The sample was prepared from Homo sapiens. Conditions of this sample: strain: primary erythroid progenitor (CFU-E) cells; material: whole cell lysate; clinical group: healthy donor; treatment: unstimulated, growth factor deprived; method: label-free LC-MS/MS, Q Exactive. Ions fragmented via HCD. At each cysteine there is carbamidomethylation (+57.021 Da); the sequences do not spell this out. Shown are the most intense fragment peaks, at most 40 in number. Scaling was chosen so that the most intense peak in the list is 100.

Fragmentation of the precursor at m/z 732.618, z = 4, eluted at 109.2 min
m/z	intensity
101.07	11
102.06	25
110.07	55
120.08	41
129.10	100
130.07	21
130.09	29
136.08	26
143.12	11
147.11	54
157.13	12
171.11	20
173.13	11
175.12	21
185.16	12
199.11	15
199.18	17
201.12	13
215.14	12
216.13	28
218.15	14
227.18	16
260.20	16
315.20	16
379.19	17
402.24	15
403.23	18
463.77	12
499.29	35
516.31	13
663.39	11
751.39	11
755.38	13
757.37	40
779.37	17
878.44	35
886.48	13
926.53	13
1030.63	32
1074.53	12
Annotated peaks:
| m/z | ion |
|---|---|
| 147.11 | y1 +K |
| 218.15 | y2 +A |
| 315.20 | y3 +P |
| 499.29 | y5 +PS |
| 751.39 | y14^2 |
| 199.11 | b2 +TP |
| 129.10 | y1-18 |
| 130.09 | y1-17 |
| 201.12 | y2-17 |
| 171.11 | a2 |
| 102.06 | immonium E |
| 110.07 | immonium H |
Sequences that fit:
* TPNDDTLDEGVGLVHSNIATEHIPSPAK (confidence 90%)
Monoisotopic mass: 2926.4308 Da
Bonds covered: 6 of 27
Taxon: Homo sapiens